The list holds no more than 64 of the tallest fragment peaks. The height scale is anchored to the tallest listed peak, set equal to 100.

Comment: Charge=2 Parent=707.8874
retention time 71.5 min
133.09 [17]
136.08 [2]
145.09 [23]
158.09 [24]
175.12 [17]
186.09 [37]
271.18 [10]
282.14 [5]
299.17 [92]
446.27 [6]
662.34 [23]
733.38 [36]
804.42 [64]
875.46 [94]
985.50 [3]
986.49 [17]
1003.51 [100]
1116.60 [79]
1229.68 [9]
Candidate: NALLQAAASELASR
Assignment confidence: very high, 99%
Other possibilities: none
Calculated mass: 1413.7576 Da | Mass error: +1.9 ppm | Matched intensity: 94% | Bonds covered: 9 of 13 | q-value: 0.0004 | Residues the ladder does not order: N1-A2, S9-E10, L11-S13
Marked peaks:
m/z 158.09: a2
m/z 175.12: y1
m/z 186.09: b2
m/z 271.18: a3
m/z 282.14: b3-NH3
m/z 299.17: b3
m/z 446.27: y4
m/z 662.34: y6
m/z 733.38: y7
m/z 804.42: y8
m/z 875.46: y9
m/z 985.50: y10-H2O
m/z 986.49: y10-NH3
m/z 1003.51: y10
m/z 1116.60: y11
m/z 1229.68: y12

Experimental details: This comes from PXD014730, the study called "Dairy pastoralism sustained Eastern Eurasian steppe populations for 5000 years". Ancient dental calculus from individuals at archaeological sites in the Eastern Eurasian steppe was analysed by shotgun proteomics to detect dietary milk proteins. The aim was to date the onset of ruminant and horse dairying across about 5000 years. Recorded for this sample: organism: Homo sapiens (ancient); material: dental calculus; extract: demineralized, SP3 protein extraction. For digestion, trypsin was used. Instrument | Q Exactive.